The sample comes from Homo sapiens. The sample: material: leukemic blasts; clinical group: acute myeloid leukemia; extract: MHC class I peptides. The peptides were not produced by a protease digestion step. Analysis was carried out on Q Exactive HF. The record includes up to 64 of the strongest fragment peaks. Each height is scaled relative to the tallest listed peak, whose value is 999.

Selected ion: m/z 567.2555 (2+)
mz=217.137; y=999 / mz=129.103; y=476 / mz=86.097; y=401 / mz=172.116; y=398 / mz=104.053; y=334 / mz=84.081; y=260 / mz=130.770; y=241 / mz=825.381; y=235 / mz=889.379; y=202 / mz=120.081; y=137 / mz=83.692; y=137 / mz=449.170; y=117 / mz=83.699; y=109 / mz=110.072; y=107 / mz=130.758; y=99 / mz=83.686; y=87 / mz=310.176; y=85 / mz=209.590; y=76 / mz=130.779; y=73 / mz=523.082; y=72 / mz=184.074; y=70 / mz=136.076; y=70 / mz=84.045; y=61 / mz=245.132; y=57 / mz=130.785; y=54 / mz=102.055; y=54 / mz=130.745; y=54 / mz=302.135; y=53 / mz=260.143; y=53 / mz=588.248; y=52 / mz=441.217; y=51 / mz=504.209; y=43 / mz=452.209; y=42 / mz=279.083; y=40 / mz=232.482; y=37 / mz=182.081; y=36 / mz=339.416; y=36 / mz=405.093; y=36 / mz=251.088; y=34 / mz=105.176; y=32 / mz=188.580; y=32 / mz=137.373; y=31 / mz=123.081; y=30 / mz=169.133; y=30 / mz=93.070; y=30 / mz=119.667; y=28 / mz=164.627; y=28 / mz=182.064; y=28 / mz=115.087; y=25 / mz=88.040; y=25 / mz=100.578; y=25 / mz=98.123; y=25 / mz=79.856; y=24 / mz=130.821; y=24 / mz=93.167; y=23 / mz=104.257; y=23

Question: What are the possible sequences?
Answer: MISDVM(ox)MKY
Posterior probability: 95%
Other candidates: MISDVMM(ox)KY (5%)
Localization is not certain.

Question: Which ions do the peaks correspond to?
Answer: 182.081 (y1) | 310.176 (y2) | 441.217 (y3) | 588.248 (y4) | 889.379 (y7) | 245.132 (b2) | 825.381 (y7-CH4SO) | 217.137 (a2) | 302.135 (SDV internal) | 449.170 (SDVM(ox) internal) | 84.081 (imm. K-NH3) | 86.097 (imm. L/I) | 88.040 (imm. D) | 104.053 (imm. M) | 136.076 (imm. Y)

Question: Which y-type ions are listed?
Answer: y1, y2, y3, y4 and y7.

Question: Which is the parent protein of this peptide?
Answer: Serine/threonine-protein kinase Nek10 (NEK10, Q6ZWH5), residues 782 to 790.

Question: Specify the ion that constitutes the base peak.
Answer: The annotation at m/z 217.137 is a2, which stands for the first 2 residues (MI), charge 1+, minus CO.

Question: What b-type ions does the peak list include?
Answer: b2.